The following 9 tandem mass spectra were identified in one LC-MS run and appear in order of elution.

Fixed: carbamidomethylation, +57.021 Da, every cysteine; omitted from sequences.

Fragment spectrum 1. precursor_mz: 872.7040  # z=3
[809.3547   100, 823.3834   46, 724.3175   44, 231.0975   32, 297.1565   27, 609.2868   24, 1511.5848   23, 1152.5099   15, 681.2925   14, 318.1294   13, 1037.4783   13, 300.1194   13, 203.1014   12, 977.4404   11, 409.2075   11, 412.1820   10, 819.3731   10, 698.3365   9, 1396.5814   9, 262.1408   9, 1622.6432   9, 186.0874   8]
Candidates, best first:
1) ANASHAEQPAQDDEDDVVDAEFDK | 99%
Elemental formula: C107H158N30O47
Matched intensity: 81%
Bonds covered: 13 of 23
Peak annotations: 186.0874 [b2]; 262.1408 [y2]; 297.1565 [int. QPA]; 409.2075 [y3]; 412.1820 [int. PAQD]; 609.2868 [y5]; 681.2925 [b7]; 724.3175 [y6]; 809.3547 [b8]; 823.3834 [y7]; 977.4404 [b10]; 1037.4783 [y9]; 1152.5099 [y10]; 1396.5814 [y12]; 1511.5848 [y13]; 1622.6432 [y14-NH3]

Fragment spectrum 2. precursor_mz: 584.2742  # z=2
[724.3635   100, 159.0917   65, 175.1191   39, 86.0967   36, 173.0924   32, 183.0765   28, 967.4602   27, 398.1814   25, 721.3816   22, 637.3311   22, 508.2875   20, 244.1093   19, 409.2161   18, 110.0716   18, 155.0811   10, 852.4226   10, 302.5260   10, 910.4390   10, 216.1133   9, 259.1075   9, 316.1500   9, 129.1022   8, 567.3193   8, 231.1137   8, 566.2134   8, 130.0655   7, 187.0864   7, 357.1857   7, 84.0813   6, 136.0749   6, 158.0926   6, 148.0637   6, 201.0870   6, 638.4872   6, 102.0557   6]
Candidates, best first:
1) EAGWSEVAYR | 99%
Elemental formula: C52H74N14O17
Matched intensity: 67%
Bonds covered: 7 of 9
Peak annotations: 102.0557 [a1]; 136.0749 [imm(Y)]; 158.0926 [y1-NH3]; 159.0917 [imm(W)]; 173.0924 [a2]; 175.1191 [y1]; 183.0765 [b2-H2O]; 201.0870 [b2]; 216.1133 [int. GW-CO]; 244.1093 [int. GW]; 316.1500 [int. SEV]; 409.2161 [y3]; 508.2875 [y4]; 637.3311 [y5]; 724.3635 [y6]; 910.4390 [y7]; 967.4602 [y8]

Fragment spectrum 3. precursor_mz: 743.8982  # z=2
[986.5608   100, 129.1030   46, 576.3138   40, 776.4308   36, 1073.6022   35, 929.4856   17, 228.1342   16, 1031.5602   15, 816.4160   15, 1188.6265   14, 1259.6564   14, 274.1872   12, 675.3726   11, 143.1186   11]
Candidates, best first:
1) GLGADSPITVSSAGVR | 99%
Elemental formula: C62H107N19O23
Matched intensity: 76%
Bonds covered: 8 of 15
Peak annotations: 143.1186 [a2]; 228.1342 [b3]; 274.1872 [y2]; 576.3138 [y6]; 675.3726 [y7]; 776.4308 [y8]; 986.5608 [y10]; 1073.6022 [y11]; 1188.6265 [y12]; 1259.6564 [y13]

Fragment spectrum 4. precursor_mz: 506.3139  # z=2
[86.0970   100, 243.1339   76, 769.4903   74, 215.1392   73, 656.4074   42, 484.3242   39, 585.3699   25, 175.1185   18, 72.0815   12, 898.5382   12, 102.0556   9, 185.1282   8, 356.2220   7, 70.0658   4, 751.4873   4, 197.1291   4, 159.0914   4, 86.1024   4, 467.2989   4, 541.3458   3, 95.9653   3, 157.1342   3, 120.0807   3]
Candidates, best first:
1) LELATPVLR | 99%
Elemental formula: C46H82N12O13
Matched intensity: 97%
Bonds covered: 6 of 8
Peak annotations: 70.0658 [imm(P)]; 72.0815 [imm(V)]; 86.0970 [imm(L/I)]; 102.0556 [imm(E)]; 157.1342 [int. LA-CO]; 175.1185 [y1]; 185.1282 [int. LA]; 197.1291 [int. PV]; 215.1392 [a2]; 243.1339 [b2]; 356.2220 [b3]; 467.2989 [y4-NH3]; 484.3242 [y4]; 585.3699 [y5]; 656.4074 [y6]; 751.4873 [y7-H2O]; 769.4903 [y7]; 898.5382 [y8]

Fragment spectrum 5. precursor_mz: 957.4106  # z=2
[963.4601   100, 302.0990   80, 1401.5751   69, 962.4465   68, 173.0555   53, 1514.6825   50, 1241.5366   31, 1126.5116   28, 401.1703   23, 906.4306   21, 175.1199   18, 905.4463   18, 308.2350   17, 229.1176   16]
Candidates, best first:
1) GDEVLCDYGPMGTIACR | 90%
Elemental formula: C78H124N22O28S3
Matched intensity: 47%
Bonds covered: 6 of 16
Peak annotations: 173.0555 [b2]; 175.1199 [y1]; 229.1176 [int. EV]; 302.0990 [b3]; 401.1703 [b4]; 905.4463 [y8]; 962.4465 [y9]

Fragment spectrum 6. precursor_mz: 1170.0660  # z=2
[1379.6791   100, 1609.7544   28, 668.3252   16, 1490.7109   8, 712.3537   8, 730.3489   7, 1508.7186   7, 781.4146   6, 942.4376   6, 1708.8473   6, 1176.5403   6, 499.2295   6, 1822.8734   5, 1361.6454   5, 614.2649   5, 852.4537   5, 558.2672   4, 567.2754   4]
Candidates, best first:
1) TATGWNVTEPGGTNTALTFTDGK | 90%
Elemental formula: C101H155N27O37
Matched intensity: 92%
Bonds covered: 9 of 22
Peak annotations: 499.2295 [b5-H2O]; 567.2754 [y5]; 614.2649 [b6-NH3]; 668.3252 [y6]; 730.3489 [b7]; 781.4146 [y7]; 852.4537 [y8]; 942.4376 [b9-H2O]; 1361.6454 [y14-H2O]; 1379.6791 [y14]; 1490.7109 [y15-H2O]; 1508.7186 [y15]; 1609.7544 [y16]; 1708.8473 [y17]; 1822.8734 [y18]

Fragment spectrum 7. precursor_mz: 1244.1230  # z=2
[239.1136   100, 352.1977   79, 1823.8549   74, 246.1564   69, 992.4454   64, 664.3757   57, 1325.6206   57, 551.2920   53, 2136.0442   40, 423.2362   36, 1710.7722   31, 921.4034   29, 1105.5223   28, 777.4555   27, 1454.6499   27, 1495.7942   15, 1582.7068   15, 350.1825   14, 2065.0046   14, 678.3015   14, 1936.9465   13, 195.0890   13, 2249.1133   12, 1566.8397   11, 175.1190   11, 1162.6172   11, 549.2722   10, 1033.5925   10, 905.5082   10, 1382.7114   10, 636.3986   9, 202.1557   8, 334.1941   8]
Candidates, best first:
1) THIAQILQQEGYIAGWETSDAR | 99%
Elemental formula: C109H167N31O36
Matched intensity: 95%
Bonds covered: 16 of 21
Peak annotations: 175.1190 [y1]; 239.1136 [b2]; 246.1564 [y2]; 352.1977 [b3]; 423.2362 [b4]; 549.2722 [y5]; 551.2920 [b5]; 664.3757 [b6]; 678.3015 [y6]; 777.4555 [b7]; 905.5082 [b8]; 921.4034 [y8]; 992.4454 [y9]; 1033.5925 [b9]; 1105.5223 [y10]; 1162.6172 [b10]; 1325.6206 [y12]; 1382.7114 [b12]; 1454.6499 [y13]; 1495.7942 [b13]; 1566.8397 [b14]; 1582.7068 [y14]; 1710.7722 [y15]; 1823.8549 [y16]; 1936.9465 [y17]; 2065.0046 [y18]; 2136.0442 [y19]; 2249.1133 [y20]

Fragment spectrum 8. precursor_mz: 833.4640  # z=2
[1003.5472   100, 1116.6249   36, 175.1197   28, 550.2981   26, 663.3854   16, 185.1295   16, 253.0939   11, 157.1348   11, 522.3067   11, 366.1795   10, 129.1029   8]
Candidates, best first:
1) ALLDHLGITVTDLER | 90%
Elemental formula: C73H124N20O24
Matched intensity: 97%
Bonds covered: 4 of 14
Peak annotations: 157.1348 [a2]; 175.1197 [y1]; 185.1295 [b2]; 253.0939 [int. DH]; 366.1795 [int. LDH]; 522.3067 [a5]; 550.2981 [b5]; 663.3854 [b6]; 1003.5472 [y9]; 1116.6249 [y10]

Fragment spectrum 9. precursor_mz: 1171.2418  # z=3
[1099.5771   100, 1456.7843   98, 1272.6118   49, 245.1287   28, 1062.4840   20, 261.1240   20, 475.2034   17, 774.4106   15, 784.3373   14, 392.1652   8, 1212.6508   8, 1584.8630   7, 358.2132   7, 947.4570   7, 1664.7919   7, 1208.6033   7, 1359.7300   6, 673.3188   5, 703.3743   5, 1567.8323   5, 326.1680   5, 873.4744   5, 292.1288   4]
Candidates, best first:
1) KGEADVTM(ox)VDPLPYMTYQPFLPEVAAGSIEAR | 90%
Elemental formula: C157H243N37O50S2
Matched intensity: 91%
Bonds covered: 11 of 31
Peak annotations: 245.1287 [int. PF]; 261.1240 [int. PY]; 292.1288 [int. YQ]; 358.2132 [int. PFL]; 392.1652 [int. PYM]; 703.3743 [y7]; 774.4106 [y8]; 784.3373 [int. PYMTYQ]; 873.4744 [y9]; 947.4570 [b9]; 1062.4840 [b10]; 1099.5771 [y11]; 1212.6508 [y12]; 1272.6118 [b12]; 1359.7300 [y13]; 1456.7843 [y14]; 1567.8323 [y15-NH3]; 1584.8630 [y15]

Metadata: Derived from Microbacterium sp. Sample conditions: strain: HG3. Peptides were generated by digestion with trypsin. Source instrument: Q Exactive HF.